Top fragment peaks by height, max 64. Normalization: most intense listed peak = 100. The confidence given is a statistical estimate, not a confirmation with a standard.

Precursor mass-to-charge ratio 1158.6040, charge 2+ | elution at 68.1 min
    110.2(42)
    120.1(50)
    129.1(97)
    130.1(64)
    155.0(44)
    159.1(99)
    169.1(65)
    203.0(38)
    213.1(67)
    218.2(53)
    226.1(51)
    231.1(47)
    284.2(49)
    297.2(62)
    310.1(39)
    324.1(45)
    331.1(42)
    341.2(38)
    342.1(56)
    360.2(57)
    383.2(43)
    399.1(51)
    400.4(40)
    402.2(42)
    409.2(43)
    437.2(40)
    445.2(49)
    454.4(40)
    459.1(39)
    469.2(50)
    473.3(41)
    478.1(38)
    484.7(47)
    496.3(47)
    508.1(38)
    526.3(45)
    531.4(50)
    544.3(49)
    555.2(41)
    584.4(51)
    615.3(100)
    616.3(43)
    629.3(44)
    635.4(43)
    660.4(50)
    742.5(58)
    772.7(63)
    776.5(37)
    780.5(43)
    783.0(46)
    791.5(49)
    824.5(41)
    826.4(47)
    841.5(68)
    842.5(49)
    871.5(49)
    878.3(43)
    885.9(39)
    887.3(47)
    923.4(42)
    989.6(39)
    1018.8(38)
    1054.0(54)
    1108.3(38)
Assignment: ETELAPAKGMVSLSEIEEALAK
Confidence: 99%
Modifications: none; Formula: C100H170N24O36S; Error: +0.2 ppm; Backbone bonds with an ion: 9 of 21; From protein: Microtubule-associated protein 4 (Map4, P27546); Residues: 370-391; Protein's organism: Mus musculus; Residues the ladder does not order: E1-T2, P6-L13, S14-I16, A19-L20, A21-K22
Explained peaks:
b2-H2O	213.1
b3	360.2
y2	218.2
y6	660.4
y5	531.4
b5	544.3
b2	231.1
b5-H2O	526.3
y4	402.2
b4	473.3
y9	989.6

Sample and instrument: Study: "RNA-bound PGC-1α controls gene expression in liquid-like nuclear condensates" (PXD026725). Sample species: Mus musculus. Peptides were generated by digestion with trypsin. Fragment tolerance: 0.5 m/z.